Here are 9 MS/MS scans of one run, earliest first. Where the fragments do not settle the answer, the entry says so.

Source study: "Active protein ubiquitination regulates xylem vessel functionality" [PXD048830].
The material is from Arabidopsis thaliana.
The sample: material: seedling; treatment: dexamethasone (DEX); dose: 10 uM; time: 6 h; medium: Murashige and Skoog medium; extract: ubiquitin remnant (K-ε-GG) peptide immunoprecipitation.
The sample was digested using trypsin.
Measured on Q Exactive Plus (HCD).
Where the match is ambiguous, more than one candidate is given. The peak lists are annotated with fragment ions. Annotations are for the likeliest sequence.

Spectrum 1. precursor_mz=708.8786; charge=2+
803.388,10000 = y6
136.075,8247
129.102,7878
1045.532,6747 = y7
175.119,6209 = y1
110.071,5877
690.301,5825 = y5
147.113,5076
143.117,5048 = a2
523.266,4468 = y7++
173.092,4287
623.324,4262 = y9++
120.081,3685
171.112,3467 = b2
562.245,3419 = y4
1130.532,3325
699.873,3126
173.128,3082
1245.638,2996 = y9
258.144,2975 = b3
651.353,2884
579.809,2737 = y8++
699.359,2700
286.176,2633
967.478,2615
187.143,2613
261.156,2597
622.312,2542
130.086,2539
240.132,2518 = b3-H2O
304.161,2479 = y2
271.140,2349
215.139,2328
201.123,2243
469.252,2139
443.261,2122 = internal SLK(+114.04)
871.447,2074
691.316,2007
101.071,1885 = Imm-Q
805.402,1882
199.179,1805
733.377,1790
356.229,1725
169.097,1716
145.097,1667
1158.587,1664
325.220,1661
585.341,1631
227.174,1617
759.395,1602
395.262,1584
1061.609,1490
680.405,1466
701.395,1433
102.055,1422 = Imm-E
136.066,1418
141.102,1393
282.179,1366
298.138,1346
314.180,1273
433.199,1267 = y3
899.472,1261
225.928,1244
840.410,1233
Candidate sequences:
* GISLK(+114.04)LQEEER via the M+1 peak, almost certain, 99%
Modified residues: a diglycine remnant of ubiquitin on K5
Share of listed intensity explained: 38%
Bond coverage: 9 of 10
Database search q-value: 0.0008

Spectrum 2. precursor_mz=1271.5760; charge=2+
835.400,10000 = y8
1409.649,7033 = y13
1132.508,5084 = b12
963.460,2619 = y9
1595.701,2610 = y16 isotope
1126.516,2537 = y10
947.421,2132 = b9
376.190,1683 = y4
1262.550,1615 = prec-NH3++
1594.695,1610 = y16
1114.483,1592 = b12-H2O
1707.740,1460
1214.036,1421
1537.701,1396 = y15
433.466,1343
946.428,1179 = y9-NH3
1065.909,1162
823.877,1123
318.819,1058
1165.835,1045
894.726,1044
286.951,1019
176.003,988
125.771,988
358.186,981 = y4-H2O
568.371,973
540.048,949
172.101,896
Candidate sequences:
* AGGEFGGEK(+114.04)GGAPADYQPSFQGSGR via the M+1 peak, highly likely, 90%
Modified residues: a diglycine remnant of ubiquitin on K9
Share of listed intensity explained: 73%
Bond coverage: 7 of 24
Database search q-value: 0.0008

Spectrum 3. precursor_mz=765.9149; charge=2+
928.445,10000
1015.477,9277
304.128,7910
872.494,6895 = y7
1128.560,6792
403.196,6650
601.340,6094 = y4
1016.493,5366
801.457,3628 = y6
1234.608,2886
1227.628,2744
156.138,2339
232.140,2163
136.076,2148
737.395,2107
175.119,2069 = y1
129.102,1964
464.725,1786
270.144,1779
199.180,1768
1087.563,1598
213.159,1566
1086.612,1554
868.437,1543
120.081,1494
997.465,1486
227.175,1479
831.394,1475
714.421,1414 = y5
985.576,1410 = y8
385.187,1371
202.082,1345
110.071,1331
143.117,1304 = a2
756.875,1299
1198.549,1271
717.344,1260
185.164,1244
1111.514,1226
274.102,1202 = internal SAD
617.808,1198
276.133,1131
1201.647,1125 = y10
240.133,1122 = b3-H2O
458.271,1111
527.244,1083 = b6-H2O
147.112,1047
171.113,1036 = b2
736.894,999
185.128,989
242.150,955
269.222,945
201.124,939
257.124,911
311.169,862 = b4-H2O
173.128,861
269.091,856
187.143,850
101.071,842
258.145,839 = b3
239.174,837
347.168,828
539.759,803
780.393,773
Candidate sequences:
* GLSADTIASLPSK(+114.04)R via the M+1 peak, almost certain, 99%
Modified residues: a diglycine remnant of ubiquitin on K13
Share of listed intensity explained: 22%
Bond coverage: 9 of 13
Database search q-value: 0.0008

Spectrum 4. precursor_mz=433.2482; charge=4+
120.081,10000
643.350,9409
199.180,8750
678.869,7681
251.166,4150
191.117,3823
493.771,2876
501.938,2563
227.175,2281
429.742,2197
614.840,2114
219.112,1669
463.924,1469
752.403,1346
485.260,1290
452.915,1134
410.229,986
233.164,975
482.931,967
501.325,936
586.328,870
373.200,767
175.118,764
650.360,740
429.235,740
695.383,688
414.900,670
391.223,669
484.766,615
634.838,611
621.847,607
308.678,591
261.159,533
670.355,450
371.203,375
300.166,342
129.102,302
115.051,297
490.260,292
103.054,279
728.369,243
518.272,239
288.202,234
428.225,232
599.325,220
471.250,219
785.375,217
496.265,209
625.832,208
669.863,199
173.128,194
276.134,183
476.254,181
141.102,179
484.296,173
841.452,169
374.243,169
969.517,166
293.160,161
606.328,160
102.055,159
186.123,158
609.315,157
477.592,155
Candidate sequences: no confident match

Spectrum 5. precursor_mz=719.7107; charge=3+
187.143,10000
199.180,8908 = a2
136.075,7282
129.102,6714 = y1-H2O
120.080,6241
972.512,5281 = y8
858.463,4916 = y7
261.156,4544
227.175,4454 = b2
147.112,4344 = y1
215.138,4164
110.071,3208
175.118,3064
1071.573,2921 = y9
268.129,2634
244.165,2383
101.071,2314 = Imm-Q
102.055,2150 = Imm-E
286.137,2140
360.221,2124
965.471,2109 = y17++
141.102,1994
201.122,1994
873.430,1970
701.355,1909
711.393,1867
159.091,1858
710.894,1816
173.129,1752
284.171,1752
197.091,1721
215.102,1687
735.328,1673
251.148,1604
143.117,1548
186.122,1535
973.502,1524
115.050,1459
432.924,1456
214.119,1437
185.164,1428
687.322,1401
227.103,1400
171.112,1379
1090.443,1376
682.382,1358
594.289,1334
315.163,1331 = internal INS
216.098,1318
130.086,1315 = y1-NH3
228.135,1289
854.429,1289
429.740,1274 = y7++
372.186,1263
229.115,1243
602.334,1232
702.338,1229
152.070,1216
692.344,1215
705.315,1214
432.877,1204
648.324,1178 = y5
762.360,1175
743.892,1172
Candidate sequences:
* IINSDEVQSVVNPIK(+114.04)DGSK via the M+1 peak, about even, 50%
* IINSDEVQSVVNPIKDGSK(+114.04) via the M+1 peak, less likely, 35%
Too few site-determining ions to place the modification firmly.

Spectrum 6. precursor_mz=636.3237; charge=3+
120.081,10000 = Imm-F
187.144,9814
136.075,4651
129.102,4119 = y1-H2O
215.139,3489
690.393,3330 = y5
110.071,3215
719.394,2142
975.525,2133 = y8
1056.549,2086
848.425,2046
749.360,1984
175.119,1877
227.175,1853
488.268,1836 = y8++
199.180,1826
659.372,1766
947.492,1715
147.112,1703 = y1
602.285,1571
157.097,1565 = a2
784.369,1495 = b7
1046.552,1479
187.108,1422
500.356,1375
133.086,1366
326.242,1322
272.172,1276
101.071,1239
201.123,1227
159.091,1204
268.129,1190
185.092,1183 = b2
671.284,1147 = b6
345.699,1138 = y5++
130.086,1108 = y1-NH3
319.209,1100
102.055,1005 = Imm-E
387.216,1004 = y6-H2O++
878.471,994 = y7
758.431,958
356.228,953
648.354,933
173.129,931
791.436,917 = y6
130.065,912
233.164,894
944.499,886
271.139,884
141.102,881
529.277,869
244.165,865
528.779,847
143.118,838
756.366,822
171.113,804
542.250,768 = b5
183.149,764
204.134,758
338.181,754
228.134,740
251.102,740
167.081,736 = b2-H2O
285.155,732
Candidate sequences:
* PSIEDELFPSTPGK(+114.04)FK via the M+1 peak, almost certain, 99%
Modified residues: a diglycine remnant of ubiquitin on K14
Share of listed intensity explained: 33%
Bond coverage: 9 of 15
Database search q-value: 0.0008
Protein's organism: Arabidopsis thaliana

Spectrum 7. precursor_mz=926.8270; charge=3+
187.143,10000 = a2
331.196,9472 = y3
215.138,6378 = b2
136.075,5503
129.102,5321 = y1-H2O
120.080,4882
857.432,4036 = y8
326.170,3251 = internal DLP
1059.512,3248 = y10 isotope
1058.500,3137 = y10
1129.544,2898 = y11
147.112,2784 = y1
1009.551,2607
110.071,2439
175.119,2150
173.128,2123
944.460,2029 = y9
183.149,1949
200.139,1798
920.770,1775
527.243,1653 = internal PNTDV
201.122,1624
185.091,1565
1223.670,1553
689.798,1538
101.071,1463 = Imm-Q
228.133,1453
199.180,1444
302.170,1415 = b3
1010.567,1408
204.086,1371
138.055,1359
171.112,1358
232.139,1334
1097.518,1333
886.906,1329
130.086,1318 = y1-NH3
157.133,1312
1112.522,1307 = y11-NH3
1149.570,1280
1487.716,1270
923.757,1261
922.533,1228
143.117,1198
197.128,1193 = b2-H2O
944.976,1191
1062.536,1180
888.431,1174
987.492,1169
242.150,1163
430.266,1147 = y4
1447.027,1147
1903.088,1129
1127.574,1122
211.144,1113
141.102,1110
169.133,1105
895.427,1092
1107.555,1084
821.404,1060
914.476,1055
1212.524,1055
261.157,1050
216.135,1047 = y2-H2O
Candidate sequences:
* TISPLK(+114.04)QIDLPLDVANSPNTDVPSK via the M+2 peak, about even, 60%
* TISPLK(+114.04)Q(+0.98)IDLPLDVANSPNTDVPSK via the M+1 peak, less likely, 30%
Either deamidation, or the instrument picked a heavier isotope.

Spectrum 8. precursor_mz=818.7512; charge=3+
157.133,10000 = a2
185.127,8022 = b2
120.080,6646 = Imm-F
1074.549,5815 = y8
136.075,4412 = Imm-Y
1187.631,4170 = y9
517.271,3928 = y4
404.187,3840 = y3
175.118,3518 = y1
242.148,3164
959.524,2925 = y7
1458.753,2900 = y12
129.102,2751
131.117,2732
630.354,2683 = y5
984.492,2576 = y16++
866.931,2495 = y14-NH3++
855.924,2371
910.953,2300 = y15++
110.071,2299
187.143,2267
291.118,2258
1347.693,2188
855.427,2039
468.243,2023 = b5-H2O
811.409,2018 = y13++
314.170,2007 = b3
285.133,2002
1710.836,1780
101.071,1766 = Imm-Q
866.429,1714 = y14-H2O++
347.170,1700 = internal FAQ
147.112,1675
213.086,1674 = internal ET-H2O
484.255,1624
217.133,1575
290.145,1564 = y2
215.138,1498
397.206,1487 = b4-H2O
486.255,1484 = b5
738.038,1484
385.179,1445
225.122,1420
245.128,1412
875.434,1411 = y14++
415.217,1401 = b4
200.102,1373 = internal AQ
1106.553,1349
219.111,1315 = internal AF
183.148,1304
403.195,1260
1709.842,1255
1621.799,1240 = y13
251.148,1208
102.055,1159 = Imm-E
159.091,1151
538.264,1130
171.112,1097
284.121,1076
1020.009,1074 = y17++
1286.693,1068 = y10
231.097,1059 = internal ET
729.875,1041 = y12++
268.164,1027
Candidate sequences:
* ALETAFAQYGDVIDSK(+114.04)IINDR via the M+1 peak, almost certain, 99%
Modified residues: a diglycine remnant of ubiquitin on K16
Share of listed intensity explained: 66%
Bond coverage: 17 of 20
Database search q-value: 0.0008

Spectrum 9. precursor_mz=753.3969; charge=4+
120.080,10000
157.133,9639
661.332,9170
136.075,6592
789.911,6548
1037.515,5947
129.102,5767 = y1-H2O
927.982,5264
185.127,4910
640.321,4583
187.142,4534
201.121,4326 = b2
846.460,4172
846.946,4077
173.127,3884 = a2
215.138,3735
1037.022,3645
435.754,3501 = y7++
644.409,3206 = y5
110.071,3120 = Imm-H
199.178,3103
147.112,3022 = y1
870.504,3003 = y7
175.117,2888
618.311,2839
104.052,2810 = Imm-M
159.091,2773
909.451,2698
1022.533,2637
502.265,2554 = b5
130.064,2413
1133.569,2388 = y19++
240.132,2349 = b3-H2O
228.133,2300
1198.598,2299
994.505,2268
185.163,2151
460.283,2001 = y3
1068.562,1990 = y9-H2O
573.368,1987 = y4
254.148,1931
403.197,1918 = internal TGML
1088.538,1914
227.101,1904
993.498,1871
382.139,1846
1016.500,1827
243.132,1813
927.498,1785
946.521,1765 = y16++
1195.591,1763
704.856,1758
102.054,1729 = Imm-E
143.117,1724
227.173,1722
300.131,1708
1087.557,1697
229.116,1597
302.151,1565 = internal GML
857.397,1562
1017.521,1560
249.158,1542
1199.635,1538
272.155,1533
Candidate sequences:
* VTGMLLEMDQTEVLHLLESPEALK(+114.04)AK via the M+1 peak, highly likely, 90%
Modified residues: a diglycine remnant of ubiquitin on K24
Share of listed intensity explained: 27%
Bond coverage: 9 of 25
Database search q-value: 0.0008